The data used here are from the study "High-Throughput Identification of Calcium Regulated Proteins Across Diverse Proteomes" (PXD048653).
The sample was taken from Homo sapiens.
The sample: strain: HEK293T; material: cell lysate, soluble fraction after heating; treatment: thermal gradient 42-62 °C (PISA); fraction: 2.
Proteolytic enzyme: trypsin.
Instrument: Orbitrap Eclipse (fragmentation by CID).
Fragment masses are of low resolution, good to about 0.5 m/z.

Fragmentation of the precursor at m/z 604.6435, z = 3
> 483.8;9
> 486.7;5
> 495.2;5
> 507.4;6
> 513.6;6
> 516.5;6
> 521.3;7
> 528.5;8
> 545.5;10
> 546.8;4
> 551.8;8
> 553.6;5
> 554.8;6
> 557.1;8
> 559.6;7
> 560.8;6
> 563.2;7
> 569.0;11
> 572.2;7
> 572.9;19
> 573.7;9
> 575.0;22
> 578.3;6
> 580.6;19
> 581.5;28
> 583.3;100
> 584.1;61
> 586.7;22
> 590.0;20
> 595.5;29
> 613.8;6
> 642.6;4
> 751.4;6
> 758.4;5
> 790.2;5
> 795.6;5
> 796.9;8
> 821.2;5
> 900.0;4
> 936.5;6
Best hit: [TMTpro]-C[Carbamidomethyl]ASQVGM[Oxidation]TAPGTRR
ID confidence: 90%
Formula: C66[13C]7H127N23[15N]2O24S2; Calculated mass: 1810.9103 Da; Precursor error: -0.9 ppm; Matched intensity: 8%; Measured neutral mass: 1810.909 Da; Stretches of unproven order: C1-S3, V5-M7, T8-R14
What each peak is: 595.5 y(11)^2, 751.4 b(4), 758.4 y(7)